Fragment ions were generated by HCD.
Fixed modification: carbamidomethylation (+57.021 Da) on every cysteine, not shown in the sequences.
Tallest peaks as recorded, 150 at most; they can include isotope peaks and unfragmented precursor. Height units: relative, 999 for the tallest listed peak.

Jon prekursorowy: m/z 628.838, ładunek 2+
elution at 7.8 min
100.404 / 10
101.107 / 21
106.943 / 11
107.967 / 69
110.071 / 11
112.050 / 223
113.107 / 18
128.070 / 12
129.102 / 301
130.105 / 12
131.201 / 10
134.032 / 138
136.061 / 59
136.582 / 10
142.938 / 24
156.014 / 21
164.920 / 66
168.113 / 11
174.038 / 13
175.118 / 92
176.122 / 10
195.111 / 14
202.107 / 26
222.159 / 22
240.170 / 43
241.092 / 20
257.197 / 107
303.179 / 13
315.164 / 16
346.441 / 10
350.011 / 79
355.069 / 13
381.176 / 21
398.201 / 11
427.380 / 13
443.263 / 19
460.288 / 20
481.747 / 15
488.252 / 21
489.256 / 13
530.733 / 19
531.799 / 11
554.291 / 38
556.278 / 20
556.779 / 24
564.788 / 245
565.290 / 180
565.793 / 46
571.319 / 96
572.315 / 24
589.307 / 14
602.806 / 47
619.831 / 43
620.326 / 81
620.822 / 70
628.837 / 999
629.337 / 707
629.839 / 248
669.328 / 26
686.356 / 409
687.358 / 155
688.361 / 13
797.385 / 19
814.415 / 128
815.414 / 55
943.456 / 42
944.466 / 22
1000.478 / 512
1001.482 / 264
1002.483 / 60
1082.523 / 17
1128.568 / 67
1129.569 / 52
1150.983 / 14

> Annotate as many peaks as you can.
a(1) = 101.107, y(1) = 175.118, y(1) 13C = 176.122, b(2)-NH3 = 240.170, b(2) = 257.197, y(2) = 303.179, internal KGE = 315.164, b(4) = 443.263, y(4) = 488.252, y(4) 13C = 489.256, b(5)-NH3 = 554.291, y(10)-NH3(2+) = 556.278, y(10)-NH3(2+) 13C = 556.779, y(10)(2+) = 564.788, y(10)(2+) 13C = 565.290, y(10)(2+) 13C2 = 565.793, b(5) = 571.319, y(5) = 589.307, p-H2O(2+) = 619.831, p-NH3(2+) = 620.326, p(2+) = 628.837, p(2+) 13C = 629.337, p(2+) 13C2 = 629.839, y(6)-NH3 = 669.328, y(6) = 686.356, y(6) 13C = 687.358, y(6) 13C2 = 688.361, y(7)-NH3 = 797.385, y(7) = 814.415, y(7) 13C = 815.414, y(8) = 943.456, y(8) 13C = 944.466, y(9) = 1000.478, y(9) 13C = 1001.482, y(9) 13C2 = 1002.483, y(10) = 1128.568, y(10) 13C = 1129.569

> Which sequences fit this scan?
KKGEQPTGQQR
Probability: 99%

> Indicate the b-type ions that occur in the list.
b2, b4 and b5.

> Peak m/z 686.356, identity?
The annotation at m/z 686.356 is y(6), which stands for the last 6 residues (PTGQQR), charge 1+.